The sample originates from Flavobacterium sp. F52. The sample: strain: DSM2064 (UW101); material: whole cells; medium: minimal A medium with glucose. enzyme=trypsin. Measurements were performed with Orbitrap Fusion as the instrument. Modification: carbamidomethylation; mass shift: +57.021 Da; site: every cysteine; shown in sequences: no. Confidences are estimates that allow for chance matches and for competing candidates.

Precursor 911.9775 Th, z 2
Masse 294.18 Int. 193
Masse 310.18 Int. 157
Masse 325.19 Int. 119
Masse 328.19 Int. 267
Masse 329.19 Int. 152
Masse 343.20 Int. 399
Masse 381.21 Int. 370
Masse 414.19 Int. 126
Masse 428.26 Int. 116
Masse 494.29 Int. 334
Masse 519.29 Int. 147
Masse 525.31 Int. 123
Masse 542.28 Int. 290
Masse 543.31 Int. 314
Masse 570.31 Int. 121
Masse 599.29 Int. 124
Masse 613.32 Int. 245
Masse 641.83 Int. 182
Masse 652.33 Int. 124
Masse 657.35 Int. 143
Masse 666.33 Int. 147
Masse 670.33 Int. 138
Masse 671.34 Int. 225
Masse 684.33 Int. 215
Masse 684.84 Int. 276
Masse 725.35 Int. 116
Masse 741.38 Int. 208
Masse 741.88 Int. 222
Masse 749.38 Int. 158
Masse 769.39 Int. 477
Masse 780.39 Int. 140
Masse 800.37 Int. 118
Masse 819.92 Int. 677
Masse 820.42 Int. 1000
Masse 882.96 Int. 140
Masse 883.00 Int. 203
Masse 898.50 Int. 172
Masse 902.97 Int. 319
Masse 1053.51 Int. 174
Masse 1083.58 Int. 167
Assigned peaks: 294.18 y2 +FK, 381.21 y3 +S, 494.29 y4 +L, 657.35 y5 +Y, 898.50 y8 +GAL, 684.33 y13++, 769.39 y15++ +GL, 819.92 y16++ +T, 343.20 b4, 543.31 b6 +LS, 1053.51 b12, 325.19 b4-H2O, 525.31 b6-H2O, 902.97 prec-H2O++, 684.84 y13++ iso1, 820.42 y16++ iso1
Proposed peptide: AITGLSMGGHGALYLSFK, near certain, 99%
Modifications: none; Chemical formula: C83H131N21O23S; Backbone bonds with an ion: 11 of 17; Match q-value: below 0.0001; Observed mass: 1821.940 Da; Residues the ladder does not order: A1-I2, M7-H10, G11-A12, F17-K18